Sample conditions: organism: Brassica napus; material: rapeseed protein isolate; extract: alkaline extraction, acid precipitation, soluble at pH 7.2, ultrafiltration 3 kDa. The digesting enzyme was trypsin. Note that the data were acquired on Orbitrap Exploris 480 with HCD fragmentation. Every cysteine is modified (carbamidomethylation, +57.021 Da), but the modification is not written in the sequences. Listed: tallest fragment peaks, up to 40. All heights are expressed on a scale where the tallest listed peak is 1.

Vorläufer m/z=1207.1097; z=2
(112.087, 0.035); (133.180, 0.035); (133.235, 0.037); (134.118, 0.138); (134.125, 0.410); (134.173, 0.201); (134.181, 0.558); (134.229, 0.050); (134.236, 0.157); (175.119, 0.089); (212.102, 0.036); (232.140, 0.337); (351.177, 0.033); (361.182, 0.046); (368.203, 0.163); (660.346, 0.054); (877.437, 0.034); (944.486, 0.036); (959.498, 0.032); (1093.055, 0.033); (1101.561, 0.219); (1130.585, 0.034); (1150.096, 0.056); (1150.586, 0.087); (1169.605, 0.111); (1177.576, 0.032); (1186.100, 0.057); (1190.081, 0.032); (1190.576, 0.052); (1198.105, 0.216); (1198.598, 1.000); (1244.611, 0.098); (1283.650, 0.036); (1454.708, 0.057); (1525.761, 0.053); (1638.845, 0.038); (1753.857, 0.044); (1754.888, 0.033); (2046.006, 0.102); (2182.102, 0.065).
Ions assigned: {"y1 +R": 175.119, "y2 +G": 232.140, "y3 +E": 361.182, "y5 +WI": 660.346, "y8 +GQV": 944.486, "y10 +PQ": 1169.605, "y11 +N": 1283.650, "y13 +GN": 1454.708, "y14 +A": 1525.761, "y15 +L": 1638.845, "y18 +PFY": 2046.006, "y19++ +R": 1101.561, "y20++ +P": 1150.096, "b2 +NP": 212.102, "b3 +R": 368.203, "b8": 959.498, "b10 +GN": 1130.585, "b11 +N": 1244.611, "b16": 1753.857, "b16++": 877.437, "b19 +WIE": 2182.102, "y19-NH3++": 1093.055, "b3-NH3": 351.177, "prec-H2O++": 1198.105, "prec-NH3++": 1198.598, "Imm-R-NH3": 112.087}
Possible sequences:
  NPRPFYLAGNNPQGQVWIEGR (99%)
Modifications: none
Formula: C109H161N33O30
Monoisotopic mass: 2412.2087 Da
Bond coverage: 13 of 20
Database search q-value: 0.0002
Observed mass: 2412.205 Da
Order taken from the database: P4-Y6, G9-N10, P12-Q13, G14-V16, W17-I18